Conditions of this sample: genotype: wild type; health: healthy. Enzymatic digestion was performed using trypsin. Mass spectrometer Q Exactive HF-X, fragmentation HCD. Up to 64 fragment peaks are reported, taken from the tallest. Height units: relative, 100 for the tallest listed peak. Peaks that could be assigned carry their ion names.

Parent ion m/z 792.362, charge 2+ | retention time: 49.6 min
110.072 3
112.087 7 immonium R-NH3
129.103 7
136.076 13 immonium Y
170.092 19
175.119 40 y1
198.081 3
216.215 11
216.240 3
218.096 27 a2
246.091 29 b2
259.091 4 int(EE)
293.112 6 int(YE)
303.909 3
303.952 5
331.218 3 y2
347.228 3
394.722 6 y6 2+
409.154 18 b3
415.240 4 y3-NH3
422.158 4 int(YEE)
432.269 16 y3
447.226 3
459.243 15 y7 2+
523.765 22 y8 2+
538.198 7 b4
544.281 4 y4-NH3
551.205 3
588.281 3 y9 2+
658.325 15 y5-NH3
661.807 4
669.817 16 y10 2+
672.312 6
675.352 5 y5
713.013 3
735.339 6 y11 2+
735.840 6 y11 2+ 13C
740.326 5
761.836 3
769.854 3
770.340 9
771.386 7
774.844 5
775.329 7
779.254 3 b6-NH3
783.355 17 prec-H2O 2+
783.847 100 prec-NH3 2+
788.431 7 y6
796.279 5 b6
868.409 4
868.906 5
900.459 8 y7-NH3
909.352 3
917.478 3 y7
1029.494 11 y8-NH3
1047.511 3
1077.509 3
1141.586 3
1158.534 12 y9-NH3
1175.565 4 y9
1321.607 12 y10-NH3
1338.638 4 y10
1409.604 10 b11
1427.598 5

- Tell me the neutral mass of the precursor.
  The value is 1582.709 Da, the product of (m/z − 1.00728) and 2.

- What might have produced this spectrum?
  NMYEEEINETRR
Reliability: 0.99

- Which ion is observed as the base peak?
  That peak, m/z 783.847, is prec-NH3 2+: the whole peptide after loss of ammonia.

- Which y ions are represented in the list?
  y1, y2, y3, y5, y6, y7, y8, y9, y10 and y11.

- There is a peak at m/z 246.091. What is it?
  The ion observed at m/z 246.091 is b2. It represents the first 2 residues (NM), charge 1+.

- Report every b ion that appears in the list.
  b2, b3, b4, b6 and b11.